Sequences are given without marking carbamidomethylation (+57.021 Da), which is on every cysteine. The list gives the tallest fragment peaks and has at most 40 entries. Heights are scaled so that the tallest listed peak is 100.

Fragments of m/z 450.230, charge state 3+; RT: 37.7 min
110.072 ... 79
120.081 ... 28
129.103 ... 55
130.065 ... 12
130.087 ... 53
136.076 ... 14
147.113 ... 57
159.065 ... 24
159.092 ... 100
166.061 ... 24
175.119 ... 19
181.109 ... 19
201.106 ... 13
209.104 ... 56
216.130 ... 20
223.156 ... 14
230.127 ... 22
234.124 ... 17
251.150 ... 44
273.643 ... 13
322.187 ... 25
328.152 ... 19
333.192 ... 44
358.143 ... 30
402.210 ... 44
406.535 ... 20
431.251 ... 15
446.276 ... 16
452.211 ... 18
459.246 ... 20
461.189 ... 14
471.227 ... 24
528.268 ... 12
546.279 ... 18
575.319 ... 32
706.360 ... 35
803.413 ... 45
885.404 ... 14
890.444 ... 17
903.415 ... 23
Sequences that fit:
1. LHAHSPMELWK, probability 90%
Mods: none; Formula: C62H93N17O15S; Backbone bonds with an ion: 9 of 10; Source protein: Cytoplasmic dynein 2 light intermediate chain 1 (DYNC2LI1, Q8TCX1); Protein positions: 280-290; Precursor neutral mass: 1347.668 Da; Order not shown by the fragments: L1-H2
Marked peaks: 110.072 (H immonium) | 129.103 (y1-H2O) | 130.087 (y1-NH3) | 147.113 (y1) | 159.092 (W immonium) | 181.109 (int(HA-CO)) | 209.104 (int(HA)) | 223.156 (a2) | 230.127 (b4^2+) | 251.150 (b2) | 273.643 (b5^2+) | 322.187 (b3) | 333.192 (y2) | 358.143 (int(PME)) | 402.210 (y6^2+) | 431.251 (a4) | 446.276 (y3) | 452.211 (b8^2+) | 459.246 (b4) | 471.227 (int(PMEL)) | 528.268 (b5-H2O) | 546.279 (b5) | 575.319 (y4) | 706.360 (y5) | 803.413 (y6) | 885.404 (b8-H2O) | 890.444 (y7) | 903.415 (b8)

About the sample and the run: Sample: Homo sapiens. Digestion protease: trypsin. Frag. method: HCD.